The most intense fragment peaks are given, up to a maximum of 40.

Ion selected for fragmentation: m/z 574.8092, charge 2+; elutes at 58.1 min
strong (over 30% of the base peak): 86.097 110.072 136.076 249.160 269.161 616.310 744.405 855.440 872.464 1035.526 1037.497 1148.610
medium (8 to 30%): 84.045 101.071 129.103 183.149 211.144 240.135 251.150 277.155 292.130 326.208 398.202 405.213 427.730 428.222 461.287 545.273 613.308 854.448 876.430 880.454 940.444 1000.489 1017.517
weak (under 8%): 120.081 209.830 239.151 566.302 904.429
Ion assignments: {"y2 +HL": 269.161, "y3 +E": 398.202, "y4 +F": 545.273, "y5 +A": 616.310, "y6 +K": 744.405, "y7 +Q": 872.464, "y8 +Y": 1035.526, "b2 +IY": 277.155, "b3 +Q": 405.213, "b7": 880.454, "b8 +H": 1017.517, "y2-H2O": 251.150, "y7-H2O": 854.448, "y7-NH3": 855.440, "y7-H2O++": 427.730, "y7-NH3++": 428.222, "b8-NH3": 1000.489, "a2": 249.160, "precursor": 1148.610, "int YQ": 292.130, "Imm-E-H2O": 84.045, "Imm-L/I": 86.097, "Imm-Q": 101.071, "Imm-H": 110.072, "Imm-F": 120.081, "Imm-Y": 136.076}
Assignment: IYQKAFEHL
Estimated confidence: high, 99%
PTMs: none; Formula: C55H81N13O14; Theoretical neutral mass: 1147.6026 Da; Share of listed intensity explained: 82%; Backbone bonds with an ion: 8 of 8; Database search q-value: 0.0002; Source protein: BBSome complex member BBS4 (BBS4, Q96RK4); Taxon: Homo sapiens; Precursor neutral mass: 1147.604 Da

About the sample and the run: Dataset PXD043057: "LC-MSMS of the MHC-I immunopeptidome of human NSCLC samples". Derived from Homo sapiens. Sample details: material: lung tumor tissue; clinical group: non-small cell lung carcinoma; extract: MHC class I immunoprecipitation (W6/32), eluted peptides. Data were acquired on peptides that had not been treated with a protease. Instrument: orbitrap.